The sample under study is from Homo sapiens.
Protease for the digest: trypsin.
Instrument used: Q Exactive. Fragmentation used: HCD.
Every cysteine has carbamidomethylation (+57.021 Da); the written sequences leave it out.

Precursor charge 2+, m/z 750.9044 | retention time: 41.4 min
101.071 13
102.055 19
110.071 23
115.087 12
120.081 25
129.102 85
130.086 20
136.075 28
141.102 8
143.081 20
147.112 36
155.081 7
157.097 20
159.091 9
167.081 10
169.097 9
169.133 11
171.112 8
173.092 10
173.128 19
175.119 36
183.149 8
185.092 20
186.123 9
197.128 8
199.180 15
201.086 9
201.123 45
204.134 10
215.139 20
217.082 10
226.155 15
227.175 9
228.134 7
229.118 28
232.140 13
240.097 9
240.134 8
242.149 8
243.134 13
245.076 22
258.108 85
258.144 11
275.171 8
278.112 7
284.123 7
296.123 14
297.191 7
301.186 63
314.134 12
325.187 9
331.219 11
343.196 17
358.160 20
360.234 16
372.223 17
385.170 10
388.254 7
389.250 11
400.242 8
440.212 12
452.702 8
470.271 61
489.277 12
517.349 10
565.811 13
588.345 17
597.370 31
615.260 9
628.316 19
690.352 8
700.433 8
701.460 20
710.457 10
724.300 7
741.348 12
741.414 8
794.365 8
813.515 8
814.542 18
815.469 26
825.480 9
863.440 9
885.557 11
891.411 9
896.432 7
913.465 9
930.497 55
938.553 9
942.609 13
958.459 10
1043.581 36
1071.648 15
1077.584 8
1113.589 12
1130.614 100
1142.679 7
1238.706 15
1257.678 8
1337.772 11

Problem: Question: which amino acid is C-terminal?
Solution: Arginine, written R.

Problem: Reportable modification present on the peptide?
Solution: No modifications to list.

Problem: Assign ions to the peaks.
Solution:
* 175.119 = y1 +R
* 360.234 = y3 +GK
* 489.277 = y4 +E
* 588.345 = y5 +V
* 815.469 = y7 +NL
* 930.497 = y8 +D
* 1043.581 = y9 +L
* 1130.614 = y10 +S
* 565.811 = y10^2+
* 143.081 = b2 +AA
* 258.108 = b3 +D
* 913.465 = b9
* 1113.589 = y10-17
* 240.097 = b3-18
* 440.212 = b5-18
* 896.432 = b9-17
* 115.087 = a2
* 102.055 = imm E

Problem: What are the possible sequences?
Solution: {"AADISLDNLVEGKR": "very strong, 99%"}